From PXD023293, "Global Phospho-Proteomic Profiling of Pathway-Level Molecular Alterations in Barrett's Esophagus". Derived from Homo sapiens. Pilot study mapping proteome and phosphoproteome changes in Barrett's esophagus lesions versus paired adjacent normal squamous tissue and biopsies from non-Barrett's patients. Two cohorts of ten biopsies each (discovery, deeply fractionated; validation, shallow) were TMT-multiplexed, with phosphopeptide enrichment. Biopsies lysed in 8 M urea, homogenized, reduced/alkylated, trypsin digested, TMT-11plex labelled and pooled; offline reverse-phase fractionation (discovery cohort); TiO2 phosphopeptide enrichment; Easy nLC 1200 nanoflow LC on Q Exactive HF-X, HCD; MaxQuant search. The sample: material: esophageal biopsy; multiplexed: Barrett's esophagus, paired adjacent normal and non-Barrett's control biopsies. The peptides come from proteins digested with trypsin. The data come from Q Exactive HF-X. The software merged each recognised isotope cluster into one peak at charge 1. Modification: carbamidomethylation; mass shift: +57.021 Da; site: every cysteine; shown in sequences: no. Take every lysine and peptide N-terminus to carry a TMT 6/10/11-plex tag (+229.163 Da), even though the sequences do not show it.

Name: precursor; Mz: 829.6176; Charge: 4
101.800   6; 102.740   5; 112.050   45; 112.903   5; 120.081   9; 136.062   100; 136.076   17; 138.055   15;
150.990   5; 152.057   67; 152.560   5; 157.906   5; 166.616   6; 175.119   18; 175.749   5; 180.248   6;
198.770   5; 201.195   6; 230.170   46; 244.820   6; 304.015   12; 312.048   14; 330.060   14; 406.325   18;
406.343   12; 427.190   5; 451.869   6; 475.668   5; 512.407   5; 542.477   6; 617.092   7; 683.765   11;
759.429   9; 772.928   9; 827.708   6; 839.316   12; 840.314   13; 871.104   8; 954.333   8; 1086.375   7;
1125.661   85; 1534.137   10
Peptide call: CHAAVKPGTYYSNCM(ox)FDTCNCER
Match confidence: 0.60
Alternative assignments: anything else 0.40
Peak labels:
101.800   6 (?); 102.740   5 (?); 112.050   45 (?); 112.903   5 (?); 120.081   9 (imm. F); 136.062   100 (?); 136.076   17 (imm. Y); 138.055   15 (?);
150.990   5 (?); 152.057   67 (?); 152.560   5 (?); 157.906   5 (?); 166.616   6 (?); 175.119   18 (y1); 175.749   5 (?); 180.248   6 (?);
198.770   5 (?); 201.195   6 (?); 230.170   46 (tag ion); 244.820   6 (?); 304.015   12 (?); 312.048   14 (?); 330.060   14 (?); 406.325   18 (?);
406.343   12 (?); 427.190   5 (?); 451.869   6 (?); 475.668   5 (?); 512.407   5 (?); 542.477   6 (?); 617.092   7 (?); 683.765   11 (?);
759.429   9 (?); 772.928   9 (?); 827.708   6 (?); 839.316   12 (y6); 840.314   13 (y6 iso1); 871.104   8 (?); 954.333   8 (y7); 1086.375   7 (?);
1125.661   85 (b6); 1534.137   10 (?)